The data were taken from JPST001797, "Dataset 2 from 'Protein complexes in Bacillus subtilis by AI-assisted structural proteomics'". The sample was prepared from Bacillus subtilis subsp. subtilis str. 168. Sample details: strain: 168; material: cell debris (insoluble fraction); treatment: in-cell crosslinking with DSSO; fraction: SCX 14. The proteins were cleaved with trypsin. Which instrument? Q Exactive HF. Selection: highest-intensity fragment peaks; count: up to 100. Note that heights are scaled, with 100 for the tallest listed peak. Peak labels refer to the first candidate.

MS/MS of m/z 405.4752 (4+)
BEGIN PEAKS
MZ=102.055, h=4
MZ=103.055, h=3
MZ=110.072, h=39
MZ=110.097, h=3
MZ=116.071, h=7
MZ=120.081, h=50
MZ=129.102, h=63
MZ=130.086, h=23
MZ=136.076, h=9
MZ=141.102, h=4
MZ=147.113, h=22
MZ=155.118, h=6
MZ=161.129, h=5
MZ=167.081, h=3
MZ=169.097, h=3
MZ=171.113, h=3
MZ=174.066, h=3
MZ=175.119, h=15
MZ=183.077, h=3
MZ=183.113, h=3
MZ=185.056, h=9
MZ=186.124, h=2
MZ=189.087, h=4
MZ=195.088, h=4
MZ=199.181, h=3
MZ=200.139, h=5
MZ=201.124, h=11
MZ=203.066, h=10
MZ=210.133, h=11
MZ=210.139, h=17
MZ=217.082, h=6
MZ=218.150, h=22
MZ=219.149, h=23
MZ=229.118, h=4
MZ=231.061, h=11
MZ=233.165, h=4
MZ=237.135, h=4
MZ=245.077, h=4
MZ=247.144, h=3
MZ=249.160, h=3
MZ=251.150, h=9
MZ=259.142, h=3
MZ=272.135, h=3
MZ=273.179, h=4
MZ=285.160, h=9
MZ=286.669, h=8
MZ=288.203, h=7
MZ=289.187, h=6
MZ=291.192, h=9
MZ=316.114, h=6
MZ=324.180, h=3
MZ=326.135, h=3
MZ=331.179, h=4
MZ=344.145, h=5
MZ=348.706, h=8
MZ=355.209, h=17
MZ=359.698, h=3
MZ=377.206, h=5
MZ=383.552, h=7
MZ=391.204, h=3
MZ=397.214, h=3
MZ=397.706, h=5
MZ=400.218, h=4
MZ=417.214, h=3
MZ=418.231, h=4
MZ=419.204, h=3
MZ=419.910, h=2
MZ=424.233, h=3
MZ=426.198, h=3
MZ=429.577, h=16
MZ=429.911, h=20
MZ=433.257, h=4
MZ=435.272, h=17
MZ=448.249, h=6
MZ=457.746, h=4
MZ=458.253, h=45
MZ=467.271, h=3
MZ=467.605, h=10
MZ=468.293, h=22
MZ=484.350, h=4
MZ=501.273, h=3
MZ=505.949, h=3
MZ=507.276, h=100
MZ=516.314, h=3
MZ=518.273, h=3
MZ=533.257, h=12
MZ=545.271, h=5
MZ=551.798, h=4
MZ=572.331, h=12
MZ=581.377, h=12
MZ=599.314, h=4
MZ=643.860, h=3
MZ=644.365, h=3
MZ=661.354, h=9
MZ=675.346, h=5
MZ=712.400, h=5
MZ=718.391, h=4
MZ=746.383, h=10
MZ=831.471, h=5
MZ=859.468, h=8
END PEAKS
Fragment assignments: y1 147.113, y2 218.150, y3 289.187, y4 418.231, y5 533.257, y6 661.354, y6++ 331.179, y11+++ 419.910, y12+++ 458.253, y13+++ 507.276, b2 247.144, b4 518.273, b6 746.383, y1-H2O 129.102, y1-NH3 130.086, y2-H2O 200.139, y2-NH3 201.124, y4-H2O 400.218, a2 219.149, a6 718.391, int. DEA 316.114, int. FDR 419.204, Imm-E 102.055, Imm-F 120.081
Sequence: VFDRVEVLKDEAAK
Match probability: 99%
Modifications: none; Elemental formula: C72H119N19O23; Precursor mass error: -0.6 ppm; Intensity explained: 46%; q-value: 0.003; Source protein: Glycerol-3-phosphate dehydrogenase (SC09_Contig19orf00129, A0A0D1JH54); Protein positions: 459-472; Residues the ladder does not order: V5-E6, V7-L8